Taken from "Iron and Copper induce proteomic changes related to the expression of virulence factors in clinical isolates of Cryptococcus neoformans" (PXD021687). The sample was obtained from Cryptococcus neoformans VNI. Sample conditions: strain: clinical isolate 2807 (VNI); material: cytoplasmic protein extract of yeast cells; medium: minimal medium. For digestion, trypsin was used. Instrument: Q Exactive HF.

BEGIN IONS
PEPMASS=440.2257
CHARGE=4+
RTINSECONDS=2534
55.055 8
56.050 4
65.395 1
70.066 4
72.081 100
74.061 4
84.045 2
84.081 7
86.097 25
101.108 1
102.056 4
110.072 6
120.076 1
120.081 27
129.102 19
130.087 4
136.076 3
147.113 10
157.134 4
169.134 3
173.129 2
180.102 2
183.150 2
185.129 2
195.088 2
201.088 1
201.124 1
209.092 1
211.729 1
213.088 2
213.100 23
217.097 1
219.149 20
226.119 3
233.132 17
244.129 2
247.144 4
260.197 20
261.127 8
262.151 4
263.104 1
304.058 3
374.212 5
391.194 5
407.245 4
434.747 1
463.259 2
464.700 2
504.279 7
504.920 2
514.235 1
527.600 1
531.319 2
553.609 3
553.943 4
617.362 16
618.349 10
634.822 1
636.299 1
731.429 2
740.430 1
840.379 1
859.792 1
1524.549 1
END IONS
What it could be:
1) VFDKNNDGHISAAELK - 99%
Modified residues: none
Elemental formula: C76H120N22O26
Error: -0.4 ppm
Bond coverage: 10 of 15
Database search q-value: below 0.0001
Source protein: Calmodulin (CNAG_01557, J9VTH9)
Taxon: Cryptococcus neoformans
Order not shown by the fragments: D3-K4, N5-D7, A12-E14
Annotation: 72.081 [imm V], 120.081 [imm F], 86.097 [imm L/I], 260.197 [y2], 219.149 [a2], 129.102 [y1-H2O], 147.113 [y1], 618.349 [y6], 84.081 [imm K-NH3], 110.072 [imm H], 130.087 [y1-NH3], 553.943 [y15+++ M+1], 74.061 [y1++], 102.056 [imm E], 247.144 [b2], 553.609 [y15+++], 531.319 [y5], 195.088 [int GH], 731.429 [y7], 463.259 [y9++], 173.129 [int IS-CO], 84.045 [imm E-H2O], 244.129 [int DK], 263.104 [int FD], 514.235 [b9++], 634.822 [y12++], 434.747 [y8++], 201.124 [int IS], 101.108 [imm K], 201.088 [int AE]
Likely also present: M[Oxidation]ILIESR [z=2] - 261.127 [b2], 262.151 [y2], 374.212 [b3], 391.194 [y3], 504.279 [y4], 617.362 [y5]